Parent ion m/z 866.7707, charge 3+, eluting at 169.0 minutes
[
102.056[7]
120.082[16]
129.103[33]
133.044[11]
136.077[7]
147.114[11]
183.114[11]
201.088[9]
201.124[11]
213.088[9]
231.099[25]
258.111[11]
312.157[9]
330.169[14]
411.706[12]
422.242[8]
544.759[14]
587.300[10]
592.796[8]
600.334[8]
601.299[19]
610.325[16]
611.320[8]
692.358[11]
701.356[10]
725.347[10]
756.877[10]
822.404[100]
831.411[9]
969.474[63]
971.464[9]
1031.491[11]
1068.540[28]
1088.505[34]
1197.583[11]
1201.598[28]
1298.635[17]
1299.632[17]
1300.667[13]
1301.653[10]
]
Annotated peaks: 147.114 = y1 +K; 422.242 = y3 +FQ; 610.325 = y5 +ST; 725.347 = y6 +D; 822.404 = y7 +P; 411.706 = y7++; 969.474 = y8 +F; 1068.540 = y9 +V; 1197.583 = y10 +E; 1298.635 = y11 +T; 600.334 = b6; 831.411 = b8 +AC(+57.02); 1031.491 = b10 +AQ(+0.98); 1088.505 = b11 +G; 544.759 = b11++; 1201.598 = b12 +L; 601.299 = b12++; 1300.667 = b13 +V; 701.356 = b14++ +T; 129.103 = y1-H2O; 592.796 = b12-NH3++; 692.358 = b14-H2O++; 756.877 = b15-H2O++; 183.114 = internal VT-H2O; 201.088 = internal EA; 201.124 = internal VT; 213.088 = internal PD; 231.099 = internal TE; 258.111 = internal AGE; 312.157 = internal VTE-H2O; 330.169 = internal VTE; 102.056 = immonium E; 120.082 = immonium F; 133.044 = immonium C(cam); 1299.632 = y11 iso1
Candidates, best first:
- KLTAGEAC(+57.02)AQ(+0.98)GLVTEVFPDSTFQK	99%
Mods: carbamidomethylation on C8 and deamidation on Q10; Formula: C114H180N28O39S; Theoretical neutral mass: 2597.2683 Da; Error: +8.4 ppm; Intensity explained: 93%; Backbone bonds with an ion: 14 of 23; Protein: Enoyl-CoA delta isomerase 2 (ECI2, O75521); Residues: 305-328; Order not shown by the fragments: K1-E6, A7-C8, A9-Q10, S20-T21, F22-Q23

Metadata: Source species: Homo sapiens. Conditions of this sample: method: Q Exactive, LC-MS/MS. Proteins were digested with trypsin. The method of fragmentation was HCD.